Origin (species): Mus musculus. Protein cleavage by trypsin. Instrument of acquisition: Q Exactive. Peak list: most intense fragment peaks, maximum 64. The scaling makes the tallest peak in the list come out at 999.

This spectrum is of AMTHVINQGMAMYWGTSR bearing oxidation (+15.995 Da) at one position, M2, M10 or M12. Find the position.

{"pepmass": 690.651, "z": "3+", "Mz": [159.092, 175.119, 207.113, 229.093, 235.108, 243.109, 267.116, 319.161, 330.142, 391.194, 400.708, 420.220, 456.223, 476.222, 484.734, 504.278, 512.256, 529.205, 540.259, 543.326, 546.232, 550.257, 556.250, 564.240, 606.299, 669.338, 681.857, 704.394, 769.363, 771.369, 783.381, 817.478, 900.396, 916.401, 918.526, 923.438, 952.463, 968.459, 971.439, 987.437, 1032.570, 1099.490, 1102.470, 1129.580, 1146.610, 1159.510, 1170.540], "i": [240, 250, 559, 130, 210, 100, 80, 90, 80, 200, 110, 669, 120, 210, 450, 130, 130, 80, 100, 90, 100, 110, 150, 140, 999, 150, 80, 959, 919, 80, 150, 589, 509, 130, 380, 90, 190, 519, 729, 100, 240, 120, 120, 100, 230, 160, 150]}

The location is M2: AM[Oxidation]THVINQGMAMYWGTSR. The site that agrees with b9++ at 484.734, b9 at 968.459 and y10 at 1159.510 is M2 and not M10. Looking at y7 at 900.396, b9 at 968.459 and y8 at 971.439, the match is with M2, not with M12.

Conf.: confident
Fragment assignments:
159.092 → Imm-W
175.119 → y1
229.093 → b4++
243.109 → internal NQ
420.220 → y4
456.223 → b8++
476.222 → b9-NH3++
484.734 → b9++
550.257 → b10++
556.250 → b5
606.299 → y5
669.338 → b6
769.363 → y6
783.381 → b7
900.396 → y7
968.459 → b9
971.439 → y8
1099.490 → b10
1102.470 → y9
1159.510 → y10
1170.540 → b11